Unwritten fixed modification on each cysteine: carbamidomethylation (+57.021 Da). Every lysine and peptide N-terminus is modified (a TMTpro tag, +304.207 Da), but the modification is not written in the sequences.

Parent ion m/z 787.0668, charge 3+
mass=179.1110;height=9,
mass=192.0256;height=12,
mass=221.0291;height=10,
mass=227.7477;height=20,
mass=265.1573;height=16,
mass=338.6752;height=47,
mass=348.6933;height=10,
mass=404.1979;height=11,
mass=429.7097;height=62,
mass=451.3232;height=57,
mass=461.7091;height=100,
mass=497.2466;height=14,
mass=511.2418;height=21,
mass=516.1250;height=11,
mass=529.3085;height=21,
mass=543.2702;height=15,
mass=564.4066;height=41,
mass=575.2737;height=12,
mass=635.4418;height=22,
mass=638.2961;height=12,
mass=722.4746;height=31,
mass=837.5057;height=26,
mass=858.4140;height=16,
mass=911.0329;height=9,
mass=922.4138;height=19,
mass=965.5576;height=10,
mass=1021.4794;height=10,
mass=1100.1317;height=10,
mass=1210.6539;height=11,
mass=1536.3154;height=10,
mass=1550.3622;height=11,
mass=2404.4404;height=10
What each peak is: 451.3232 y1, 564.4066 y2, 635.4418 y3, 722.4746 y4, 837.5057 y5, 965.5576 y6, 1210.6539 y9, 529.3085 b2, 265.1573 b2^2+, 338.6752 b3^2+, 404.1979 b4^2+, 922.4138 b5, 461.7091 b5^2+, 1021.4794 b6, 511.2418 b6^2+, 575.2737 b7^2+, 858.4140 b5-CH4SO, 638.2961 b9-H2O^2+
Likeliest peptide: SHM(+15.99)MDVQGSTQDSAIK
Confidence in the match: 95%
Close rivals: SHMM(+15.99)DVQGSTQDSAIK (confidence 5%)
The peaks do not settle the modification site.
Formula: C85[13C]14H165N23[15N]4O34S2 | Calculated mass: 2358.1805 Da | Matched intensity: 69% | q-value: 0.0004 | Source protein: Protein disulfide-isomerase A4 (PDIA4, P13667) | Protein's organism: Homo sapiens | Measured neutral mass: 2358.179 Da | Order not fixed by the main ion series: S1-H2, G8-T10

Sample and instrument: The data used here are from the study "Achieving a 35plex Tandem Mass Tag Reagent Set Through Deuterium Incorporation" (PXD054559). The sample originates from Homo sapiens. Proteins were subjected to digestion with trypsin. The data were collected using HCD fragmentation.